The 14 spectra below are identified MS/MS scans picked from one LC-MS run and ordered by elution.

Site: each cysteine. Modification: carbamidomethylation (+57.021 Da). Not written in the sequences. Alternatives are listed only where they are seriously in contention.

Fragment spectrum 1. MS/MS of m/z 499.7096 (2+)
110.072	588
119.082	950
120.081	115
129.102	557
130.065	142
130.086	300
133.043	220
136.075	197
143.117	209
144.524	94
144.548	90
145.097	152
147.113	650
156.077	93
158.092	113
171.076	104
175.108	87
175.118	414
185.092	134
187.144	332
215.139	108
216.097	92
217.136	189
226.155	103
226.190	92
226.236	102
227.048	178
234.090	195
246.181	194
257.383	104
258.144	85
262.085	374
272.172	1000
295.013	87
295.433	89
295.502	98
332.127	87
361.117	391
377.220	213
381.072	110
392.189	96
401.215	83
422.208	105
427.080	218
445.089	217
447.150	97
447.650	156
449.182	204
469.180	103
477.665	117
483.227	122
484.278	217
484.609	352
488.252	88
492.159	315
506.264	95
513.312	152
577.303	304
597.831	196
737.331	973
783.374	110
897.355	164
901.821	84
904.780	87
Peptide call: TCCAEMVK (99%)
Peak identities: 147.113 -> y_1+ +K, 246.181 -> y_2+ +V, 377.220 -> y_3+ +M, 506.264 -> y_4+ +E, 577.303 -> y_5+ +A, 737.331 -> y_6+ +C, 897.355 -> y_7+ +C, 449.182 -> y_7++, 262.085 -> b_2+ +TC, 129.102 -> y_1-H2O+, 130.086 -> y_1-NH3+, 488.252 -> y_4-H2O+, 234.090 -> a_2+, 332.127 -> AEM internal, 361.117 -> CAE internal, 492.159 -> CAEM internal, 133.043 -> Imm-C(cam)

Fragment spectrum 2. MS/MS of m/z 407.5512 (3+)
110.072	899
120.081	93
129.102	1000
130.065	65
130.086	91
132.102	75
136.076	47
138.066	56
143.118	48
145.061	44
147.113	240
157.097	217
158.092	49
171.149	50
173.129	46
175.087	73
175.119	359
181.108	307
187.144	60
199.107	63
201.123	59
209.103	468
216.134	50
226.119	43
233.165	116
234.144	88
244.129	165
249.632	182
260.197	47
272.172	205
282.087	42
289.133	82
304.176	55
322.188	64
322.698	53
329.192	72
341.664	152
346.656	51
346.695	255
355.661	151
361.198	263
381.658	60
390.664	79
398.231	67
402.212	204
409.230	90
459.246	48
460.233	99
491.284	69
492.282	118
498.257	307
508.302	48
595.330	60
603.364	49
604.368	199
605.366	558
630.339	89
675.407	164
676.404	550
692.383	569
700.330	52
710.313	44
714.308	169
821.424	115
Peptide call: GVSGVEPSVHPR (99%)
Peak identities: 175.119 -> y_1+ +R, 272.172 -> y_2+ +P, 409.230 -> y_3+ +H, 508.302 -> y_4+ +V, 595.330 -> y_5+ +S, 692.383 -> y_6+ +P, 346.695 -> y_6++, 821.424 -> y_7+ +E, 157.097 -> b_2+ +GV, 244.129 -> b_3+ +S, 158.092 -> y_1-NH3+, 402.212 -> y_7-H2O++, 226.119 -> b_3-H2O+, 129.102 -> a_2+, 216.134 -> a_3+, 145.061 -> SG internal, 110.072 -> Imm-H

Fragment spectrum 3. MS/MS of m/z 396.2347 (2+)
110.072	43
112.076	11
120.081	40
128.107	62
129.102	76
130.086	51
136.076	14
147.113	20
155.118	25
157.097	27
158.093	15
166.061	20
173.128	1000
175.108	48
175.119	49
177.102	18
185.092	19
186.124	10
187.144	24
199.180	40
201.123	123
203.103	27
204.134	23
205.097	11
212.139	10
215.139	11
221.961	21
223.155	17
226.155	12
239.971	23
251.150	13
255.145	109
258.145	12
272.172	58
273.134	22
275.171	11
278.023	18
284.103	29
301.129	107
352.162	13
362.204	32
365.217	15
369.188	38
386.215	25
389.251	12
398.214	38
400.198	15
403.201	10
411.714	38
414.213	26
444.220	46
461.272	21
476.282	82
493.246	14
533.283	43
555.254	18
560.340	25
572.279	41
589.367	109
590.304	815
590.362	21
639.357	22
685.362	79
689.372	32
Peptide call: TTLSTLR (90%)
Peak identities: 175.119 -> y_1+ +R, 389.251 -> y_3+ +TL, 476.282 -> y_4+ +S, 589.367 -> y_5+ +L, 203.103 -> b_2+ +TT, 158.093 -> y_1-NH3+, 185.092 -> b_2-H2O+, 175.108 -> a_2+
Another precursor seems to contribute: TVGFNPR/2 at m/z 395.71, with 201.123 -> b_2+, 258.145 -> b_3+, 272.172 -> y_2+, 386.215 -> y_3+, 533.283 -> y_4+, 590.304 -> y_5+, 689.372 -> y_6+

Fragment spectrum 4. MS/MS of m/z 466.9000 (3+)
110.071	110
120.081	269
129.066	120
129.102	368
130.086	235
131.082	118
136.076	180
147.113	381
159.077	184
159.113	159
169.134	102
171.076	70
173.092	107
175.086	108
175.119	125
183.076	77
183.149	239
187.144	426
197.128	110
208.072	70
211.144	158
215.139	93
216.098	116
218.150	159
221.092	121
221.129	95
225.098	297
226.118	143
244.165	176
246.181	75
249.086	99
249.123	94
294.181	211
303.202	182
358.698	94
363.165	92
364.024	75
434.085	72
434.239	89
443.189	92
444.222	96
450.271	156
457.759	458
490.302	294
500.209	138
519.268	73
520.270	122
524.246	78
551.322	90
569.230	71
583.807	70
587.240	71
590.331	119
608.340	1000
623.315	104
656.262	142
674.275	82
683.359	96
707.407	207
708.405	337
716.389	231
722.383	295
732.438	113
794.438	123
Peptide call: TGSSGAGSSVGTFGVK (99%)
Peak identities: 147.113 -> y_1+ +K, 246.181 -> y_2+ +V, 303.202 -> y_3+ +G, 450.271 -> y_4+ +F, 551.322 -> y_5+ +T, 608.340 -> y_6+ +G, 707.407 -> y_7+ +V, 794.438 -> y_8+ +S, 159.077 -> b_2+ +TG, 129.102 -> y_1-H2O+, 130.086 -> y_1-NH3+, 590.331 -> y_6-H2O+, 443.189 -> b_6-H2O+, 500.209 -> b_7-H2O+, 587.240 -> b_8-H2O+, 674.275 -> b_9-H2O+, 131.082 -> a_2+, 216.098 -> SGA internal, 363.165 -> GTFG internal, 120.081 -> Imm-F

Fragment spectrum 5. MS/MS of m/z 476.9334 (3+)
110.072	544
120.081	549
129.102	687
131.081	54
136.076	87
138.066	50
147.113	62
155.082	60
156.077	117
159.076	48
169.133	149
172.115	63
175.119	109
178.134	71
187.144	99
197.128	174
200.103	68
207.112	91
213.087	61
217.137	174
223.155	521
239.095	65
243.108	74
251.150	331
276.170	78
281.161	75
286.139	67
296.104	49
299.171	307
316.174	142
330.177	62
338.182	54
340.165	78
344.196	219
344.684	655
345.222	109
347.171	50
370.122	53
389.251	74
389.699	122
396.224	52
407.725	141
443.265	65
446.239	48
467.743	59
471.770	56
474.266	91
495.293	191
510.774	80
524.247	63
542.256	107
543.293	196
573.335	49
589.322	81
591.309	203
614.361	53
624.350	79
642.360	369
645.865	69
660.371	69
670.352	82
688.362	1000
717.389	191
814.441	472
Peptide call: QAVPVFVPDSK[GG]K (98%)
Peak identities: 147.113 -> y_1+ +K, 389.251 -> y_2+ +K[GG], 591.309 -> y_4+ +DS, 688.362 -> y_5+ +P, 344.684 -> y_5++, 200.103 -> b_2+ +QA, 299.171 -> b_3+ +V, 396.224 -> b_4+ +P, 495.293 -> b_5+ +V, 642.360 -> b_6+ +F, 129.102 -> y_1-H2O+, 670.352 -> y_5-H2O+, 281.161 -> b_3-H2O+, 624.350 -> b_6-H2O+, 344.196 -> PVF internal, 443.265 -> VPVF internal, 542.256 -> PDSK[GG] internal, 120.081 -> Imm-F

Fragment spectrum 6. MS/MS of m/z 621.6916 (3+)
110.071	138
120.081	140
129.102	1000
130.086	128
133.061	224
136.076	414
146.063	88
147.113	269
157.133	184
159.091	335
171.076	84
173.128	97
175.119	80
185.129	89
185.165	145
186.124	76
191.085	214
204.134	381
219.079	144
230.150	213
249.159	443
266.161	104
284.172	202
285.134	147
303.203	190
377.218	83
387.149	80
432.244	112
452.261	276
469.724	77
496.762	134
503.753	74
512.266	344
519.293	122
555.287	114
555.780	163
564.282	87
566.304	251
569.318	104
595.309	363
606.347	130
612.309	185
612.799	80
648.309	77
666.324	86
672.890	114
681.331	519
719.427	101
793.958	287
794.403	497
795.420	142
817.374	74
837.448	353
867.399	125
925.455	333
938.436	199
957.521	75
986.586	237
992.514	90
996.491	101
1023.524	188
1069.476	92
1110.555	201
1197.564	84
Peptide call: YLK[GG]TEKPGLLGTTSIK (90%)
Peak identities: 147.113 -> y_1+ +K, 606.347 -> y_6+, 719.427 -> y_7+ +L, 986.586 -> y_10+ +PGL, 672.890 -> y_13++ +TEK, 793.958 -> y_14++ +K[GG], 519.293 -> b_3+ +YLK[GG], 129.102 -> y_1-H2O+, 130.086 -> y_1-NH3+, 266.161 -> y_5-H2O++, 249.159 -> a_2+, 136.076 -> Imm-Y
Another precursor seems to contribute: TKFTGMSNAMLDNPAHK/3 at m/z 621.64, with 230.150 -> b_2+, 284.172 -> y_2+, 377.218 -> b_3+, 452.261 -> y_4+, 566.304 -> y_5+, 666.324 -> b_6+, 681.331 -> y_6+, 867.399 -> b_8+, 925.455 -> y_8+, 938.436 -> b_9+, 996.491 -> y_9+, 1069.476 -> b_10+, 1197.564 -> y_11+

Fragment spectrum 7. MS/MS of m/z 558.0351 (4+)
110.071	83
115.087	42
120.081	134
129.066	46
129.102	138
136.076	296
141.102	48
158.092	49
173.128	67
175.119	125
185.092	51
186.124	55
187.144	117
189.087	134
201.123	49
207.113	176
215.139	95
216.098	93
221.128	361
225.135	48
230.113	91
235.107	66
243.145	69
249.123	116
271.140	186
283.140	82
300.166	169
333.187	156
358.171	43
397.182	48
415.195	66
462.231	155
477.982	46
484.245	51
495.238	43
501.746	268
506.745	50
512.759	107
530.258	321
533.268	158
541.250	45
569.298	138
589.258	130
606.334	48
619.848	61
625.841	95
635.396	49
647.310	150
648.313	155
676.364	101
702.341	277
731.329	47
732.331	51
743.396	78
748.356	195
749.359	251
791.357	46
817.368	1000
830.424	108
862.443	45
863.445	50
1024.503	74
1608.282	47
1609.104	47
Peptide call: YAQTTGQQTLIGHSHNGIFR (99%)
Peak identities: 175.119 -> y_1+ +R, 606.334 -> y_5+, 743.396 -> y_6+ +H, 830.424 -> y_7+ +S, 484.245 -> y_8++ +H, 1024.503 -> y_9+ +G, 512.759 -> y_9++, 569.298 -> y_10++ +I, 625.841 -> y_11++ +L, 676.364 -> y_12++ +T, 235.107 -> b_2+ +YA, 158.092 -> y_1-NH3+, 732.331 -> b_7-H2O+, 207.113 -> a_2+, 358.171 -> QQT internal, 415.195 -> TGQQ internal, 110.071 -> Imm-H, 120.081 -> Imm-F, 136.076 -> Imm-Y

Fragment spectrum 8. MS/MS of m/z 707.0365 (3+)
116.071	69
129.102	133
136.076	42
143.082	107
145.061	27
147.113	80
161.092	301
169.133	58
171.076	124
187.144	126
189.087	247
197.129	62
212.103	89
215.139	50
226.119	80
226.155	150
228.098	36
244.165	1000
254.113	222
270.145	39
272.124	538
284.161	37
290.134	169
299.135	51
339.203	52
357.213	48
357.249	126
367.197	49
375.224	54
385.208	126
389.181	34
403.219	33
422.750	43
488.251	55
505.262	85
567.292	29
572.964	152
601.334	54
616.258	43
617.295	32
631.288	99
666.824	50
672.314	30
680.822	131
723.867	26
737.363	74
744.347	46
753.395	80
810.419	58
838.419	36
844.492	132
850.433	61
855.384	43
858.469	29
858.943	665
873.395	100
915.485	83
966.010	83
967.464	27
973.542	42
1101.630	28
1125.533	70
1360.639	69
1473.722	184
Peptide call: TSTLPNSTSEKEPQYVIPK (99%)
Peak identities: 147.113 -> y_1+ +K, 244.165 -> y_2+ +P, 357.249 -> y_3+ +I, 844.492 -> y_7+, 422.750 -> y_7++, 973.542 -> y_8+ +E, 1101.630 -> y_9+ +K, 753.395 -> y_13++, 810.419 -> y_14++ +N, 858.943 -> y_15++ +P, 915.485 -> y_16++ +L, 966.010 -> y_17++ +T, 189.087 -> b_2+ +TS, 290.134 -> b_3+ +T, 403.219 -> b_4+ +L, 129.102 -> y_1-H2O+, 226.155 -> y_2-H2O+, 850.433 -> y_15-NH3++, 171.076 -> b_2-H2O+, 272.124 -> b_3-H2O+, 385.208 -> b_4-H2O+, 161.092 -> a_2+, 375.224 -> a_4+, 187.144 -> TL-CO internal, 197.129 -> TL-H2O internal, 212.103 -> PN internal, 215.139 -> TL internal, 226.119 -> PQ internal, 299.135 -> PNS internal, 389.181 -> PQY internal, 488.251 -> PQYV internal, 601.334 -> PQYVI internal, 616.258 -> PNSTSE internal, 136.076 -> Imm-Y

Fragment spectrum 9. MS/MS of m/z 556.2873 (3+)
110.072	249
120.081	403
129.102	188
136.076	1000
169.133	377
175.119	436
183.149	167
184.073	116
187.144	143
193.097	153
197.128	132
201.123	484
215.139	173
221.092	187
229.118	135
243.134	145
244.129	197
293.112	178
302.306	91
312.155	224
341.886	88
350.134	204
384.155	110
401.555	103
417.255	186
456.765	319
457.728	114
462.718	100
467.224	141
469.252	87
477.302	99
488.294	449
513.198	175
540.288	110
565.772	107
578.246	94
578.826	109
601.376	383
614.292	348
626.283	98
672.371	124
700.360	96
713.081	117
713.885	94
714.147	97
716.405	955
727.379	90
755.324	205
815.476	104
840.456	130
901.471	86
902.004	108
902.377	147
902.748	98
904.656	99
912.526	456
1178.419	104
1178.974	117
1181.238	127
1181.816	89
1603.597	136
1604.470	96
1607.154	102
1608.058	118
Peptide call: YGYEIEPVDLAK[GG]R (99%)
Peak identities: 175.119 -> y_1+ +R, 417.255 -> y_2+ +K[GG], 488.294 -> y_3+ +A, 601.376 -> y_4+ +L, 716.405 -> y_5+ +D, 815.476 -> y_6+ +V, 912.526 -> y_7+ +P, 456.765 -> y_7++, 221.092 -> b_2+ +YG, 384.155 -> b_3+ +Y, 513.198 -> b_4+ +E, 626.283 -> b_5+ +I, 755.324 -> b_6+ +E, 193.097 -> a_2+, 169.133 -> PV-CO internal, 197.128 -> PV internal, 201.123 -> DL-CO internal, 215.139 -> EI-CO internal, 229.118 -> DL internal, 243.134 -> EI internal, 293.112 -> YE internal, 312.155 -> PVD internal, 350.134 -> GYE internal, 136.076 -> Imm-Y

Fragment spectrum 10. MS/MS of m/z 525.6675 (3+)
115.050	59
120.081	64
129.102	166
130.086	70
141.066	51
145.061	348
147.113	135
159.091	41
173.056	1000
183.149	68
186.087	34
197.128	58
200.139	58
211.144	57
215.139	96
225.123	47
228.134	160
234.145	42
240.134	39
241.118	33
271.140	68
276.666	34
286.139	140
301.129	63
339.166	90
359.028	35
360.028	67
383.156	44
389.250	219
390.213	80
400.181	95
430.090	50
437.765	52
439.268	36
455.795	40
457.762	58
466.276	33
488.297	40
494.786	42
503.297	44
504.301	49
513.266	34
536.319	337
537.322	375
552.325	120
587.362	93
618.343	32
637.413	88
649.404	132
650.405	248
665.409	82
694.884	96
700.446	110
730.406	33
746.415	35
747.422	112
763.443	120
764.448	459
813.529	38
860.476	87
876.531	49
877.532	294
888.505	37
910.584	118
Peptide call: GRLPQIPLIVK[GG]AR (90%)
Peak identities: 488.297 -> y_3+ +K[GG]AR, 587.362 -> y_4+ +V, 700.446 -> y_5+ +I, 813.529 -> y_6+ +L, 910.584 -> y_7+ +P, 455.795 -> y_7++, 552.325 -> b_5+, 276.666 -> b_5++, 665.409 -> b_6+ +I, 637.413 -> a_6+

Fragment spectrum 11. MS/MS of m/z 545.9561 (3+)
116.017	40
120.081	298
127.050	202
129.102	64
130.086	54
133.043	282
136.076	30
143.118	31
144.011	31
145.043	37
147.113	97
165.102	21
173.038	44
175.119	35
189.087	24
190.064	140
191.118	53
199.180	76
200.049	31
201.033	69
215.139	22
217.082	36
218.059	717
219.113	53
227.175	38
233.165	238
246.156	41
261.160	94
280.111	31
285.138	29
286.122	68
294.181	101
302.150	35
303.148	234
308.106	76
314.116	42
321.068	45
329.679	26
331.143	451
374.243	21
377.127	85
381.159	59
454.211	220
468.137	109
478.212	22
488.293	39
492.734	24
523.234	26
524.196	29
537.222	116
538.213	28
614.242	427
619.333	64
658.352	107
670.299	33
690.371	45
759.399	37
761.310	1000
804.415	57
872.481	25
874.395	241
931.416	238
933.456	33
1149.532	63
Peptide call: FILLSEENAMK[GG]AR (90%)
Peak identities: 175.119 -> y_1+ +R, 246.156 -> y_2+ +A, 488.293 -> y_3+ +K[GG], 619.333 -> y_4+ +M, 690.371 -> y_5+ +A, 804.415 -> y_6+ +N, 933.456 -> y_7+ +E, 1149.532 -> y_9+ +SE, 261.160 -> b_2+ +FI, 374.243 -> b_3+ +L, 523.234 -> y_8-NH3++, 233.165 -> a_2+, 120.081 -> Imm-F
Another precursor seems to contribute: CGIFCCFK/2 at m/z 546.23, with 147.113 -> y_1+, 218.059 -> b_2+, 294.181 -> y_2+, 331.143 -> b_3+, 454.211 -> y_3+, 478.212 -> b_4+, 614.242 -> y_4+, 761.310 -> y_5+, 874.395 -> y_6+, 931.416 -> y_7+

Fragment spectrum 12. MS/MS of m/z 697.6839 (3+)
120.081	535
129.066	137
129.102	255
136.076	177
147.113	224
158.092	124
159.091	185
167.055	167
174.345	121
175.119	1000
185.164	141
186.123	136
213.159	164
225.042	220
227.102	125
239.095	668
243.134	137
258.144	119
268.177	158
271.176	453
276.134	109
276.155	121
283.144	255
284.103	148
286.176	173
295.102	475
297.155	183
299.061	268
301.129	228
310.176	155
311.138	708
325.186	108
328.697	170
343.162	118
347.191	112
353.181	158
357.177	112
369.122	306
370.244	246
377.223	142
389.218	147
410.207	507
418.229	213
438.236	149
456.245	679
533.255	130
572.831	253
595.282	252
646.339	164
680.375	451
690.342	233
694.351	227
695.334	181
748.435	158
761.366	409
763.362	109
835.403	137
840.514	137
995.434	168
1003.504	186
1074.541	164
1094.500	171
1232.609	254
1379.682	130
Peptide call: QQLENVFGTAK[GG]DIDAAEK (99%)
Peak identities: 147.113 -> y_1+ +K, 276.155 -> y_2+ +E, 347.191 -> y_3+ +A, 418.229 -> y_4+ +A, 533.255 -> y_5+ +D, 646.339 -> y_6+ +I, 761.366 -> y_7+ +D, 1003.504 -> y_8+ +K[GG], 1074.541 -> y_9+ +A, 1232.609 -> y_11+ +GT, 1379.682 -> y_12+ +F, 690.342 -> y_12++, 129.102 -> y_1-H2O+, 258.144 -> y_2-H2O+, 353.181 -> b_3-NH3+, 595.282 -> b_5-H2O+, 694.351 -> b_6-H2O+, 695.334 -> b_6-NH3+, 343.162 -> ENV internal, 357.177 -> LEN internal, 456.245 -> LENV internal, 120.081 -> Imm-F

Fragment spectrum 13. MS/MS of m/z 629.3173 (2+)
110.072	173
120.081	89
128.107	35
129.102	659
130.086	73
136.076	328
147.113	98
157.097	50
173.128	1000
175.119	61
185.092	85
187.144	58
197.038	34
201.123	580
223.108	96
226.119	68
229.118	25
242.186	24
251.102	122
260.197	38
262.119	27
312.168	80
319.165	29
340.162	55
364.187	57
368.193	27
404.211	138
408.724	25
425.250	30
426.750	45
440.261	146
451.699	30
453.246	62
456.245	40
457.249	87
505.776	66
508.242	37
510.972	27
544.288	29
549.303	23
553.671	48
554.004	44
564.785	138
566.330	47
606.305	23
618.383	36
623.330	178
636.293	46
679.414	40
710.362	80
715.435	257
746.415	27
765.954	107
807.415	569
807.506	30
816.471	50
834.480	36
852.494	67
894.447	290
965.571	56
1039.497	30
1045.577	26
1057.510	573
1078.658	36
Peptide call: TVYSPSPFGFR (99%)
Peak identities: 175.119 -> y_1+ +R, 623.330 -> y_5+, 312.168 -> y_5++, 710.362 -> y_6+ +S, 807.415 -> y_7+ +P, 404.211 -> y_7++, 894.447 -> y_8+ +S, 1057.510 -> y_9+ +Y, 201.123 -> b_2+ +TV, 364.187 -> b_3+ +Y, 606.305 -> y_5-NH3+, 1039.497 -> y_9-H2O+, 173.128 -> a_2+, 157.097 -> SP-CO internal, 185.092 -> SP internal, 223.108 -> YS-CO internal, 251.102 -> YS internal, 120.081 -> Imm-F, 136.076 -> Imm-Y
Another precursor seems to contribute: DIKPQNLLIHPTTGVLK/3 at m/z 629.71, with 147.113 -> y_1+, 229.118 -> b_2+, 260.197 -> y_2+, 618.383 -> y_6+, 715.435 -> y_7+, 852.494 -> y_8+, 965.571 -> y_9+, 1078.658 -> y_10+

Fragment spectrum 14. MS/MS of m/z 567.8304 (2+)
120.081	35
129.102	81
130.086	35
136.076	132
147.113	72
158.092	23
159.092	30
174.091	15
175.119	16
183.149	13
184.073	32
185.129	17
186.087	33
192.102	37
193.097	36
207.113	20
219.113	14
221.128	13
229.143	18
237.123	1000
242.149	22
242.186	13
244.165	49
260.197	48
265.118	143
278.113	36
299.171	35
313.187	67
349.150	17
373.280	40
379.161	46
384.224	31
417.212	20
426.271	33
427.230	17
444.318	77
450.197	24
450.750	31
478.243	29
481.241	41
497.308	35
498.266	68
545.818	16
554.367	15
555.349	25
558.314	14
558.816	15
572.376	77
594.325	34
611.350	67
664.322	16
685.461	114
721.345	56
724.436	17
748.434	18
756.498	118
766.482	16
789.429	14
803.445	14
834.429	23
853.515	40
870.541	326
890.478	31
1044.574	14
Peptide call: TYNALQALIK (99%)
Peak identities: 147.113 -> y_1+ +K, 260.197 -> y_2+ +I, 373.280 -> y_3+ +L, 444.318 -> y_4+ +A, 572.376 -> y_5+ +Q, 685.461 -> y_6+ +L, 756.498 -> y_7+ +A, 870.541 -> y_8+ +N, 265.118 -> b_2+ +TY, 379.161 -> b_3+ +N, 450.197 -> b_4+ +A, 129.102 -> y_1-H2O+, 130.086 -> y_1-NH3+, 242.186 -> y_2-H2O+, 555.349 -> y_5-NH3+, 853.515 -> y_8-NH3+, 237.123 -> a_2+, 158.092 -> NA-CO internal, 185.129 -> AL internal, 186.087 -> NA internal, 242.149 -> LQ internal, 278.113 -> YN internal, 299.171 -> NAL internal, 313.187 -> ALQ internal, 349.150 -> YNA internal, 384.224 -> ALQA internal, 426.271 -> LQAL internal, 427.230 -> NALQ internal, 136.076 -> Imm-Y

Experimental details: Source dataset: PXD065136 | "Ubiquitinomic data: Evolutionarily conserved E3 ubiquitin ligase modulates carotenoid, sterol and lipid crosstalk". The sample was sourced from Phaffia rhodozyma. The study asks how the E3 ubiquitin ligase PTR1 regulates carotenoid, sterol and lipid metabolism in the astaxanthin-producing yeast Xanthophyllomyces dendrorhous. Ubiquitinated peptides from wild-type strain CBS 6938 cells were compared with those from a PTR1-disrupted mutant. Sample details: strain: CBS 6938; genotype: wild type; material: cells; time: 12 h culture; extract: K-ε-GG ubiquitin remnant peptide enrichment. The proteins had been digested by trypsin. Mass spectrometer: Q Exactive HF-X. Fragmentation method: HCD.